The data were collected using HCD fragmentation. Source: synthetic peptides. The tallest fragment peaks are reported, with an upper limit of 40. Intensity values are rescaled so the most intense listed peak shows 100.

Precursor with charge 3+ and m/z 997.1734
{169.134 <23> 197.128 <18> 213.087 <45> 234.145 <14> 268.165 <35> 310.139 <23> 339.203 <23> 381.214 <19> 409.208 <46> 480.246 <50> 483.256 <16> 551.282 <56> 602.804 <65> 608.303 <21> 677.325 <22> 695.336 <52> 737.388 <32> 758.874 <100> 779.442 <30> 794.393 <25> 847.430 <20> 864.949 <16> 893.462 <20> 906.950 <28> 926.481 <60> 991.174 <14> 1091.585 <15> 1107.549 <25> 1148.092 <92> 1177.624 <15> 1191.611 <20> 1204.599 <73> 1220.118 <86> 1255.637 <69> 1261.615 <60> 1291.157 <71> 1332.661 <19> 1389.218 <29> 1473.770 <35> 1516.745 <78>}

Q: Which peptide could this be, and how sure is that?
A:
* PDPVAAGSPGLKSPQAPSAGPPYGWEQLSK (confidence 99%)

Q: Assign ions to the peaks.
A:
int PV-CO: 169.134
int PV: 197.128
b2: 213.087
y2: 234.145
int PVA: 268.165
b3: 310.139
int PVAA: 339.203
a4: 381.214
b4: 409.208
b5: 480.246
int PVAAGS: 483.256
b6: 551.282
y10^2: 602.804
b7: 608.303
b8-H2O: 677.325
b8: 695.336
b16^2: 737.388
y14^2: 758.874
y15^2: 794.393
y7: 847.430
b19^2: 864.949
b20^2: 893.462
y17^2: 906.950
y28^3: 926.481
precursor-H2O^3: 991.174
y9: 1107.549
y22^2: 1148.092
b13: 1177.624
y23^2: 1191.611
y10: 1204.599
y24^2: 1220.118
y25^2: 1255.637
y11: 1261.615
y26^2: 1291.157
y12: 1332.661
y28^2: 1389.218
b16: 1473.770
y14: 1516.745